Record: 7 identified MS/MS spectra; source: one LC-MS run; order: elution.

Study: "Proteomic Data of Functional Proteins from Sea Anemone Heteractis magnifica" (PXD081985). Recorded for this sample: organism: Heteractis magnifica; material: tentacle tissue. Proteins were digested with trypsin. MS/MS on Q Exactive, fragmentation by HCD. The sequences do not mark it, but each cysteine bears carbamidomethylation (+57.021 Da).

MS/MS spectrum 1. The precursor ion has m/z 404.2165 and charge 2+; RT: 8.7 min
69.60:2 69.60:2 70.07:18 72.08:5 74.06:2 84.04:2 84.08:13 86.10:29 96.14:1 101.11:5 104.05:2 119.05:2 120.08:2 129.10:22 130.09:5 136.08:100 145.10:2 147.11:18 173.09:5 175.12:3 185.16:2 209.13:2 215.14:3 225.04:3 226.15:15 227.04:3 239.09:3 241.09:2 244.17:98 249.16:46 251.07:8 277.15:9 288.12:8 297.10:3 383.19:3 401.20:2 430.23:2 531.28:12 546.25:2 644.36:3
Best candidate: YLTADPK
Match confidence: fairly confident
Fragment matches:
imm(P): 70.07
imm(T): 74.06
imm(K-NH3): 84.08
imm(L/I): 86.10
imm(K): 101.11
y1-H2O: 129.10
y1-NH3: 130.09
imm(Y): 136.08
int TA-CO: 145.10
y1: 147.11
int TA: 173.09
int LT: 215.14
y2-H2O: 226.15
y2: 244.17
a2: 249.16
b2: 277.15
int TAD: 288.12
int LTAD: 401.20
y4: 430.23
y5: 531.28
b5-H2O: 546.25
y6: 644.36

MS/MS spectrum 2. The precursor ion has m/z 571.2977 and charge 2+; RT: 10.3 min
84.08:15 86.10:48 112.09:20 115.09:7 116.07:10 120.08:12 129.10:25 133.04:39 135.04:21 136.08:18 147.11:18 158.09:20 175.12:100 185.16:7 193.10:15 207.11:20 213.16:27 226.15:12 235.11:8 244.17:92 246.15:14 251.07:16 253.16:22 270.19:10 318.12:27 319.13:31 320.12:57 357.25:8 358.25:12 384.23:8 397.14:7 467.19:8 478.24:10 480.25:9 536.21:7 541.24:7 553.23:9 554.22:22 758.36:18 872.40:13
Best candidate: IRNPWGNER
Match confidence: fairly confident
Fragment matches:
imm(L/I): 86.10
imm(R-NH3): 112.09
y1-NH3: 158.09
y1: 175.12
b2-NH3: 253.16
b2: 270.19
b3: 384.23
y6: 758.36
y7: 872.40

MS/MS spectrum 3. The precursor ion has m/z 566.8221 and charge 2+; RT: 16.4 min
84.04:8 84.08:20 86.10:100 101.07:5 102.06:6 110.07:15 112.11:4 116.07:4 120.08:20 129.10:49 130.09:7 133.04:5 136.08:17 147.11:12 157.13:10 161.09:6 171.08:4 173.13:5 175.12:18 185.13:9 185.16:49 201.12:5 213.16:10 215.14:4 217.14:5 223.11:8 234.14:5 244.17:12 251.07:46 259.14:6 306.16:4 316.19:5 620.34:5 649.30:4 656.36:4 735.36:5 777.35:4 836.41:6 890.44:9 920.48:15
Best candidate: VIGTLQNYPK
Match confidence: fairly confident
Fragment matches:
imm(Q-NH3): 84.04
imm(K-NH3): 84.08
imm(L/I): 86.10
imm(Q): 101.07
y1-H2O: 129.10
y1-NH3: 130.09
imm(Y): 136.08
y1: 147.11
a2: 185.16
b2: 213.16
int TL: 215.14
y2: 244.17
y8: 920.48

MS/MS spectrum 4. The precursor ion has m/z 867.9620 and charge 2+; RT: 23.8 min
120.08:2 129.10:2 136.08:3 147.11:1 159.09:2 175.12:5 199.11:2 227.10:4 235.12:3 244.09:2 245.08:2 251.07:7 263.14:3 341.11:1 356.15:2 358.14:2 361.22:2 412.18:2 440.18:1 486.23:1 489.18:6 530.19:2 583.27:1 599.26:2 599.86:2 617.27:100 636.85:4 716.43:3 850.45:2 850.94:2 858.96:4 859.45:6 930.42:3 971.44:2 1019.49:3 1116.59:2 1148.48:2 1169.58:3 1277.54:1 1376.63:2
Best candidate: HPLDRPSTDLLEVSR
Match confidence: fairly confident
Fragment matches:
y1: 175.12
b2: 235.12
y3: 361.22
y11 2+: 636.85
y6: 716.43
prec-H2O 2+: 858.96
prec-NH3 2+: 859.45
b9: 1019.49
y10: 1116.59

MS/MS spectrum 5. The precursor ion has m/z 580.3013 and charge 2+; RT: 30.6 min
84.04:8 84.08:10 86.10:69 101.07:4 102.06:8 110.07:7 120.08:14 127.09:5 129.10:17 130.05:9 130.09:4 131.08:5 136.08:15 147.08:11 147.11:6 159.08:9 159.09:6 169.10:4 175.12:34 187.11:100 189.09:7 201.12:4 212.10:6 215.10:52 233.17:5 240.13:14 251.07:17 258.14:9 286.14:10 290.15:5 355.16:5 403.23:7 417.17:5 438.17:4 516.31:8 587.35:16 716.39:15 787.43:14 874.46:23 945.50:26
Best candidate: DVASAEALIDR
Match confidence: confident
Fragment matches:
imm(E-H2O): 84.04
imm(L/I): 86.10
imm(E): 102.06
int AS-CO: 131.08
int AS: 159.08
y1: 175.12
a2: 187.11
b2: 215.10
a3: 258.14
b3: 286.14
y2: 290.15
b4-H2O: 355.16
y3: 403.23
y4: 516.31
y5: 587.35
y6: 716.39
y7: 787.43
y8: 874.46
y9: 945.50

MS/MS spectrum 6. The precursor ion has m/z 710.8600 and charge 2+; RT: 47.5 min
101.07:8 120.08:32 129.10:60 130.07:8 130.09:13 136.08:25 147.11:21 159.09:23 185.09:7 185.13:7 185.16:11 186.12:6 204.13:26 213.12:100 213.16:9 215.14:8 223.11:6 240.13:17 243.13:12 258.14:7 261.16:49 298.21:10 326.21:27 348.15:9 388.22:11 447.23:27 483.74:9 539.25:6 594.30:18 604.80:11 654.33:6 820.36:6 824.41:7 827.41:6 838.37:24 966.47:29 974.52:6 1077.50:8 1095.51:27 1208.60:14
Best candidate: [Acetyl]-AVLEKEDFWGGK
Match confidence: confident
Fragment matches:
imm(F): 120.08
y1-H2O: 129.10
y1-NH3: 130.09
y1: 147.11
imm(W): 159.09
a2: 185.13
int VL-CO: 185.16
y2-H2O: 186.12
y2: 204.13
b2: 213.12
int VL: 213.16
int LE-CO: 215.14
int EK-H2O: 240.13
int LE: 243.13
int EK: 258.14
y3: 261.16
a3: 298.21
b3: 326.21
y4: 447.23
y8 2+: 483.74
y9-H2O 2+: 539.25
y5: 594.30
y10 2+: 604.80
y11 2+: 654.33
y7-H2O: 820.36
b7: 827.41
y7: 838.37
y8: 966.47
y9-H2O: 1077.50
y9: 1095.51
y10: 1208.60

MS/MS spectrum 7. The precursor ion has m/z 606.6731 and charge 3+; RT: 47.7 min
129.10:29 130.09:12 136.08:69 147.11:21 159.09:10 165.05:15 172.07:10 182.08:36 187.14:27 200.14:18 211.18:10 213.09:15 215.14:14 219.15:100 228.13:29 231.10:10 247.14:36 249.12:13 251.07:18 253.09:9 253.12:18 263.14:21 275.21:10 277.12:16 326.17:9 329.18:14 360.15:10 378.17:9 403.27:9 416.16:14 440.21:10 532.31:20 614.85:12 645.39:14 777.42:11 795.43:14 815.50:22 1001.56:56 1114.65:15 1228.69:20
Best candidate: VFETINLGEGLIEQKK
Match confidence: confident
Fragment matches:
y1-H2O: 129.10
y1-NH3: 130.09
y1: 147.11
int TI-CO: 187.14
int IN-CO: 200.14
int ET-H2O: 213.09
int TI: 215.14
a2: 219.15
int IN: 228.13
int ET: 231.10
b2: 247.14
int FE-CO: 249.12
y2: 275.21
int FE: 277.12
int TIN: 329.18
int FET-H2O: 360.15
int FET: 378.17
y3: 403.27
y4: 532.31
y11 2+: 614.85
y5: 645.39
y14-H2O 2+: 777.42
y7: 815.50
y9: 1001.56
y10: 1114.65
y11: 1228.69